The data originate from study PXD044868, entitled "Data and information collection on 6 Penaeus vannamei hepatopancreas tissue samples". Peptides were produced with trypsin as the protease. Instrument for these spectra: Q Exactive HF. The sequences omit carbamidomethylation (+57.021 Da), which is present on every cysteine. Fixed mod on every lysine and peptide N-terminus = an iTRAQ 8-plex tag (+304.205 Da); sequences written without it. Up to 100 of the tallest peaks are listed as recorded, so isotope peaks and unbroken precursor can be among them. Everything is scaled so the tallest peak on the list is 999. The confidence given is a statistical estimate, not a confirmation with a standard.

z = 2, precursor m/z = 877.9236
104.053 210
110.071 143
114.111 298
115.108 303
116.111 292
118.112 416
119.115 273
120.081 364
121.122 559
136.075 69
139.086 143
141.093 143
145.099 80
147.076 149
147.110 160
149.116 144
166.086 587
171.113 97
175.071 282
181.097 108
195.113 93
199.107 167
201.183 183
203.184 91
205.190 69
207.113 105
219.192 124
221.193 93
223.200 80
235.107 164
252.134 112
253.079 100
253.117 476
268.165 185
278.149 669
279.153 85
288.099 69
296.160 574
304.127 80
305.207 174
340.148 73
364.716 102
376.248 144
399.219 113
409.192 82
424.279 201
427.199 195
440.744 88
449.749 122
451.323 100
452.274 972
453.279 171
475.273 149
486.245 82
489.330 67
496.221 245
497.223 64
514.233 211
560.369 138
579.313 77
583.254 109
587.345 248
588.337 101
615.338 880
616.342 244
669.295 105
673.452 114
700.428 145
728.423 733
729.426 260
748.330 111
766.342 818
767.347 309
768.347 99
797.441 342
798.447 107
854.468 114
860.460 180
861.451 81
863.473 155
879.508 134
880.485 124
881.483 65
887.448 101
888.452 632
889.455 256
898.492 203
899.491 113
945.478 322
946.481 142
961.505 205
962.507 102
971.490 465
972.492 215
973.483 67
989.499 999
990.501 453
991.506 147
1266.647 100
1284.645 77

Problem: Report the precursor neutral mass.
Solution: Neutral mass: 1753.833 Da; formula: (m/z − 1.00728) × 2.

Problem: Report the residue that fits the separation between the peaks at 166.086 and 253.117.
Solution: The spacing of 87.031 matches serine (S), whose residue mass is 87.032.

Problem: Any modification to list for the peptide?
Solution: None.

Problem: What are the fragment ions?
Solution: 166.086 is y1 | 253.117 is y2 | 340.148 is y3 | 669.295 is y6 | 766.342 is y7 | 452.274 is b1 | 615.338 is b2 | 728.423 is b3 | 888.452 is b4 | 989.499 is b5 | 1284.645 is b8 | 235.107 is y2-H2O | 748.330 is y7-H2O | 971.490 is b5-H2O | 1266.647 is b8-H2O | 424.279 is a1 | 587.345 is a2 | 700.428 is a3 | 860.460 is a4 | 961.505 is a5 | 147.076 is internal SS-CO | 171.113 is internal TP-CO | 175.071 is internal SS | 181.097 is internal TP-H2O | 195.113 is internal PP | 199.107 is internal TP | 278.149 is internal TPP-H2O | 296.160 is internal TPP | 427.199 is internal PPTM | 104.053 is imm. M | 136.075 is imm. Y | 114.111 is reporter ion | 115.108 is reporter ion | 116.111 is reporter ion | 118.112 is reporter ion | 119.115 is reporter ion | 121.122 is reporter ion | 279.153 is internal TPP-H2O M+1 | 453.279 is b1 M+1 | 616.342 is b2 M+1 | 729.426 is b3 M+1 | 767.347 is y7 M+1 | 768.347 is y7 M+2 | 889.455 is b4 M+1 | 962.507 is a5 M+1 | 972.492 is b5-H2O M+1 | 990.501 is b5 M+1 | 991.506 is b5 M+2

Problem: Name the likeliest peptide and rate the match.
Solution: FYLCTPPTMSSF - 99%

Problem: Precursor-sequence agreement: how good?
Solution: Theoretical m/z = 877.9254, thus error = -2.0 ppm.

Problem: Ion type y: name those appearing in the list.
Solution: y1, y2, y3, y6 and y7.

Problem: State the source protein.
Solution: Obstructor F2 (A0A6S4IPB2), residues 181 to 192 (not unique: other genes encoding it, 3).

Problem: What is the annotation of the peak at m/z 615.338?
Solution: m/z 615.338 is labelled b2, which refers to the first 2 residues (FY), charge 1+.